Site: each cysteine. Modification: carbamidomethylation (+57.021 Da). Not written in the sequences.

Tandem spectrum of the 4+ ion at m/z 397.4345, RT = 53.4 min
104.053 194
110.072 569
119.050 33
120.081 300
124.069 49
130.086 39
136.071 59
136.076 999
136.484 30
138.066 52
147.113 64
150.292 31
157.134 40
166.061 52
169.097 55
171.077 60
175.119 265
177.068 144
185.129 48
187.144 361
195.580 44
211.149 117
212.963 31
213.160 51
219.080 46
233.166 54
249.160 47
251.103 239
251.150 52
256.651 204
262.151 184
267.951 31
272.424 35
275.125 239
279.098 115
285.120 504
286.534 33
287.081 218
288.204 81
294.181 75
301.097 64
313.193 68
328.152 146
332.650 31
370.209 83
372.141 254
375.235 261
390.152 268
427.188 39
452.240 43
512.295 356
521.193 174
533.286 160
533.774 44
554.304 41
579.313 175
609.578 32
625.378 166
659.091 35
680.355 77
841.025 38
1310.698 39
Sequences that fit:
#1 HHDMYDYLHLSR (0.99)
Chemical formula: C70H99N21O20S | Error: -0.4 ppm | Explained intensity: 57% | Bonds covered: 9 of 11 | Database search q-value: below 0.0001 | Residues the ladder does not order: D6-Y7
Ion assignments: 175.119 [y1], 262.151 [y2], 375.235 [y3], 512.295 [y4], 256.651 [y4^2], 625.378 [y5], 313.193 [y5^2], 452.240 [y7^2], 533.774 [y8^2], 275.125 [b2], 138.066 [b2^2], 390.152 [b3], 195.580 [b3^2], 521.193 [b4], 372.141 [b3-H2O], 251.103 [YD-CO internal], 251.150 [LH internal], 279.098 [YD internal], 104.053 [Imm-M], 110.072 [Imm-H], 136.076 [Imm-Y]

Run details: The sample material stems from Homo sapiens. Sample details: material: brain microvessels; extract: tryptic peptides (FASP). Protease for the digest: trypsin. Fragmentation by HCD; spectra measured on Q Exactive HF.